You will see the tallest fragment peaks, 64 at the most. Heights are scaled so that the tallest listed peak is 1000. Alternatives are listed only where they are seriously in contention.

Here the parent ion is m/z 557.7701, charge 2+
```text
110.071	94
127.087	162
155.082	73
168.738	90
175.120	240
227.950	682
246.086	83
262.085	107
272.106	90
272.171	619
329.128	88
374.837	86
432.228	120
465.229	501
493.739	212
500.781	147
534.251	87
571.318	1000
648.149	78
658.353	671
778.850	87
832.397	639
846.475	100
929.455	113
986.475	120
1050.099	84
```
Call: GAGPC(pam)SPGLER
Posterior probability: 0.90
Close rivals: none found
Mods: propionamide on C5
Chemical formula: C45H75N15O16S
Calculated mass: 1113.5237 Da
Share of listed intensity explained: 63%
Bond coverage: 6 of 10
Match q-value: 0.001
Organism: Mus musculus
Order not shown by the fragments: G1-A2, P7-E10
Ion assignments: 571.318 y5 | 658.353 y6 | 832.397 y7 | 465.229 y8++ | 175.120 y1 | 493.739 y9++ | 127.087 int(GP-CO) | 986.475 y9 | 929.455 y8 | 262.085 int(C(pam)S) | 272.106 int(PC(pam)) | 329.128 int(GPC(pam)) | 155.082 int(GP)

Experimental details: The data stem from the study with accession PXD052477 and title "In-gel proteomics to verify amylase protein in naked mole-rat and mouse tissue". Species listed for the study: Mus musculus and Heterocephalus glaber. Sample details: extract: in-gel tryptic digest. Protein cleavage by trypsin. The spectra come from Orbitrap Exploris 480, and fragmentation was by HCD.